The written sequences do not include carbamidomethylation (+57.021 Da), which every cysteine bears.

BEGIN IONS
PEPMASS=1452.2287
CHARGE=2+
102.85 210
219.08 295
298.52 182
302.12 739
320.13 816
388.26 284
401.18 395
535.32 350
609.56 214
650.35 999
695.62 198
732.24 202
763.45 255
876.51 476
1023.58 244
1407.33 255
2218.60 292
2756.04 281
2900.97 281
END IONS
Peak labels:
388.26  y4+
535.32  y5+ +F
650.35  y6+ +D
763.45  y7+ +I
876.51  y8+ +L
1023.58  y9+ +F
219.08  b2+ +SM
320.13  b3+ +T
302.12  b3-H2O+
401.18  b4-H2O+
Peptide: SMTVSTSQDPSFSGLNQLFLIDFGLAK
Est. probability: 90%
Molecular formula: C130H203N31O42S
Calculated mass: 2902.4423 Da
Matched intensity: 70%
Bond coverage: 8 of 26
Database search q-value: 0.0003
From protein: Isoform 2 of Casein kinase I isoform alpha (CSNK1A1, P48729-2)
Location: 164-190
Order not fixed by the main ion series: S1-M2, V4-L18, G24-K27

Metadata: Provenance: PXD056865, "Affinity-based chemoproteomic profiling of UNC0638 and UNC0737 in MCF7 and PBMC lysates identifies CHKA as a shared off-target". organism=Homo sapiens. Affinity-based chemoproteomics was used to find protein targets of the G9a/GLP inhibitor UNC0638 and its inactive control UNC0737. A biotinylated UNC0638 analogue on streptavidin beads enriched binders from MCF7 or PBMC lysates pre-incubated with DMSO, UNC0638 or UNC0737 as competitors. The sample: strain: MCF7; material: whole cell lysate; extract: affinity pull-down on immobilised UNC0965 (biotinylated UNC0638). Protein digestion was performed with trypsin. The instrument used was Q Exactive. Processing: isotope clusters collapsed and converted to charge 1; other peaks left as measured.